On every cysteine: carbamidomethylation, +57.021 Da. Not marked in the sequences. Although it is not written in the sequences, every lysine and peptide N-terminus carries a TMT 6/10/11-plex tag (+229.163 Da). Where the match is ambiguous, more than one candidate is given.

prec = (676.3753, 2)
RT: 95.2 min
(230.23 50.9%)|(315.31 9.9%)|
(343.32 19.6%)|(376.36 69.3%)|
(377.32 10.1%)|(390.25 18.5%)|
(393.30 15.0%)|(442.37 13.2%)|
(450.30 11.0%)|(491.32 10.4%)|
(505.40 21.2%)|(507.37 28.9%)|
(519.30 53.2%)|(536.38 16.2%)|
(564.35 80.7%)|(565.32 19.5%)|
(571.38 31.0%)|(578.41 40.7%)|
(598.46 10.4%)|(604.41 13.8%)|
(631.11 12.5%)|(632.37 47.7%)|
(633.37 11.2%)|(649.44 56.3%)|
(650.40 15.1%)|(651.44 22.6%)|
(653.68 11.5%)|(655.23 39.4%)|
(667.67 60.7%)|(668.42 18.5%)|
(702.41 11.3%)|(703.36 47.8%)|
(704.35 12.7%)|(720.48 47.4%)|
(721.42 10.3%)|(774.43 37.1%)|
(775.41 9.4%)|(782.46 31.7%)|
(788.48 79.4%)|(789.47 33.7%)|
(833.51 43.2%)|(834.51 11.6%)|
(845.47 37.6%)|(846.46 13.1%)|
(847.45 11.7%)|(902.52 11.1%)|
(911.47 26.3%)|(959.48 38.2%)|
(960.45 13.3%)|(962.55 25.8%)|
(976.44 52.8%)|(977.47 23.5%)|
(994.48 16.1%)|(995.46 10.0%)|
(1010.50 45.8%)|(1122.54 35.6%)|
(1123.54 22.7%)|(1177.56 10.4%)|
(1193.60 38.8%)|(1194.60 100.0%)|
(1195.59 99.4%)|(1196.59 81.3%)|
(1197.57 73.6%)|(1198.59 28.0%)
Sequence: CELAAAMK (very likely)
Calculated mass: 1350.7405 Da
Precursor mass error: -3.3 ppm
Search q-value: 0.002
Protein: Lysozyme C (LYZ, P00698)
Interpreted peaks:
| m/z | ion |
|---|---|
| 376.36 | y(1) |
| 377.32 | y(1)+i |
| 390.25 | b(1) |
| 491.32 | a(2) |
| 507.37 | y(2) |
| 519.30 | b(2) |
| 578.41 | y(3) |
| 604.41 | a(3) |
| 632.37 | b(3) |
| 633.37 | b(3)+i |
| 649.44 | y(4) |
| 650.40 | y(4)+i |
| 667.67 | precursor-H2O(2+) |
| 702.41 | y(5)-H2O |
| 703.36 | b(4) |
| 704.35 | b(4)+i |
| 720.48 | y(5) |
| 721.42 | y(5)+i |
| 774.43 | b(5) |
| 775.41 | b(5)+i |
| 833.51 | y(6) |
| 834.51 | y(6)+i |
| 845.47 | b(6) |
| 846.46 | b(6)+i |
| 962.55 | y(7) |
| 976.44 | b(7) |
| 977.47 | b(7)+i |

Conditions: The sample was taken from Homo sapiens. Conditions of this sample: strain: OCI-AML3; material: cells. Digested with trypsin. Peptide fragmentation: CID. Fragment m/z values are accurate only to about 0.5.